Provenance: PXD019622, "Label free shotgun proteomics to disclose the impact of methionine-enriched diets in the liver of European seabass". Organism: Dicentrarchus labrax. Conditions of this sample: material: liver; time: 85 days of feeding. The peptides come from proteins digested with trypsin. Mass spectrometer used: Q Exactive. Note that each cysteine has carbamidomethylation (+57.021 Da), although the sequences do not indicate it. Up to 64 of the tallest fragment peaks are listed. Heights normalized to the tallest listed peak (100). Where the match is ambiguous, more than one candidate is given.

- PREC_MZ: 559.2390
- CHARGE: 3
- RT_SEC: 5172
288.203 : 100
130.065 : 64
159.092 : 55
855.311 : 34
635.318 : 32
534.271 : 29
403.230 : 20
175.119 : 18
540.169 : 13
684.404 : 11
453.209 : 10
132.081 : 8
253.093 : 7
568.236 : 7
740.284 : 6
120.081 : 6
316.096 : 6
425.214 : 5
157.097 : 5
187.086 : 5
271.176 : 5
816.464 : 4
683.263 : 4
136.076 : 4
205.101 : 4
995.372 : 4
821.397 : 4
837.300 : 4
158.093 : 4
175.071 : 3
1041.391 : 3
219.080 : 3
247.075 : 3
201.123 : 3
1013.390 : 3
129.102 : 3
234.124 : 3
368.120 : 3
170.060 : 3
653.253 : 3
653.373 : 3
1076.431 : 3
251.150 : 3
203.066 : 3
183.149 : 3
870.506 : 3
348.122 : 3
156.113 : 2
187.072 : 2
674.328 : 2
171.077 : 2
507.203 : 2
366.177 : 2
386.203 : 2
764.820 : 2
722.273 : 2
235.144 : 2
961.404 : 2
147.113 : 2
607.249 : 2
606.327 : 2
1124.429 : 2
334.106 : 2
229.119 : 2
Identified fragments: 175.119: y1 +R, 288.203: y2 +I, 403.230: y3 +D, 534.271: y4 +M, 635.318: y5 +T, 821.397: y6 +W, 203.066: b2 +DS, 453.209: b4 +LH, 568.236: b5 +D, 683.263: b6 +D, 740.284: b7 +G, 855.311: b8 +D, 1041.391: b9 +W, 158.093: y1-17, 271.176: y2-17, 386.203: y3-17, 722.273: b7-18, 837.300: b8-18, 1124.429: b10-18, 175.071: a2, 425.214: a4, 1013.390: a9, 201.123: internal SL, 219.080: internal MD-28, 229.119: internal DI, 247.075: internal MD, 251.150: internal LH, 253.093: internal HD, 348.122: internal TMD, 366.177: internal LHD, 368.120: internal HDD, 159.092: immonium W
Putative peptide: DSLHDDGDWTMDIR, very high, 99%
Formula: C69H102N20O27S | Calculated monoisotopic mass: 1674.6944 Da | Precursor error: +0.5 ppm | Matched intensity: 68% | Backbone bonds with an ion: 11 of 13 | Protein's organism: Dicentrarchus labrax | Precursor neutral mass: 1674.695 Da